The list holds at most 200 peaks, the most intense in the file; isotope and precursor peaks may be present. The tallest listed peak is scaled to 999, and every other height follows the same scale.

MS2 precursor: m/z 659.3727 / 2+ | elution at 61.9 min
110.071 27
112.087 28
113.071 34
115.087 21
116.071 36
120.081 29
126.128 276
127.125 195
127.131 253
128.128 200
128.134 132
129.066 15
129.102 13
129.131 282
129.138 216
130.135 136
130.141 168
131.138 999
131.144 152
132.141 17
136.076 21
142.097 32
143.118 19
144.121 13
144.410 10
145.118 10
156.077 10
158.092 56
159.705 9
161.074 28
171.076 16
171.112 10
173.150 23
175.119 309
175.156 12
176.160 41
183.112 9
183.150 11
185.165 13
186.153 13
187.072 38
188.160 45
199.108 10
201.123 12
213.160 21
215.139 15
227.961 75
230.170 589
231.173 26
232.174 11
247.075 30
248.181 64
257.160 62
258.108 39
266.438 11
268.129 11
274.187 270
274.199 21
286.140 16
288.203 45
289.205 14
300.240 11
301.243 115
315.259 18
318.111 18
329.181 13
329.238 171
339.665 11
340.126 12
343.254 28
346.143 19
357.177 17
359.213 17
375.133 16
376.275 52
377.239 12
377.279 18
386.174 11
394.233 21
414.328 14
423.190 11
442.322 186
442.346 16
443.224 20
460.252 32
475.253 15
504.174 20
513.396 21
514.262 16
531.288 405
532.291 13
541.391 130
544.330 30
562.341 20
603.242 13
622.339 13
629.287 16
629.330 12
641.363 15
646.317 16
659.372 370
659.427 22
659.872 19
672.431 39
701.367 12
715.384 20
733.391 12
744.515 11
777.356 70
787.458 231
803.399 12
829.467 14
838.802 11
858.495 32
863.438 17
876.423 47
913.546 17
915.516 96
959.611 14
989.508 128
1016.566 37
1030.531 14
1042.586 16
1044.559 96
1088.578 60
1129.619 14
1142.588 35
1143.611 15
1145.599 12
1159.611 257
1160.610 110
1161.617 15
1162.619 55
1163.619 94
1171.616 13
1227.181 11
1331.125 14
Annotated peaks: 175.119 y(1) +R, 274.187 y(2) +V, 460.252 y(4) +GE, 531.288 y(5) +A, 646.317 y(6) +D, 777.356 y(7) +M, 876.423 y(8) +V, 989.508 y(9) +L, 329.238 b(1) +(tmt)-V, 442.322 b(2) +L, 541.391 b(3) +V, 672.431 b(4) +M, 787.458 b(5) +D, 858.495 b(6) +A, 915.516 b(7) +G, 1044.559 b(8) +E, 158.092 y(1)-NH3, 257.160 y(2)-NH3, 443.224 y(4)-NH3, 514.262 y(5)-NH3, 629.287 y(6)-NH3, 301.243 a(1), 414.328 a(2), 513.396 a(3), 1016.566 a(8), 659.372 prec^2+, 129.066 internal AG, 185.165 internal LV-CO, 187.072 internal DA, 213.160 internal LV, 247.075 internal MD, 258.108 internal AGE, 268.129 internal GEV-H2O, 286.140 internal GEV, 318.111 internal MDA, 346.143 internal VMD, 357.177 internal AGEV, 375.133 internal MDAG, 112.087 R-NH3 immonium, 230.170 whole tag, 126.128 tag reporter, 127.125 tag reporter, 127.131 tag reporter, 128.128 tag reporter, 128.134 tag reporter, 129.131 tag reporter, 129.138 tag reporter, 130.135 tag reporter, 130.141 tag reporter, 131.138 tag reporter, 131.144 tag reporter, 132.141 tag reporter M+1, 231.173 whole tag M+1, 232.174 whole tag M+2, 532.291 y(5) M+1, 659.872 prec^2+ M+1
Peptide matches:
* (tmt)-VLVMDAGEVR (very high)
PTMs: a TMT 6/10/11-plex tag on the N-terminus
Calculated mass: 1316.7325 Da
Precursor error: -1.3 ppm
Explained intensity: 77%
Bond coverage: 9 of 9
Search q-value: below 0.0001
Neutral mass: 1316.731 Da

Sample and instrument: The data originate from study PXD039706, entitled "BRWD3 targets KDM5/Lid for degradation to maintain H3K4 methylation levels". The analysed material came from Drosophila melanogaster. Sample details: material: embryos; time: 18-24 h after egg laying; extract: anti-HA immunoprecipitation; mixed conditions: BRWD3-HA IP and Oregon-R control IP, 3 replicates each. Digest: trypsin. The mass spectrometer used was Orbitrap Fusion, with HCD as the fragmentation method.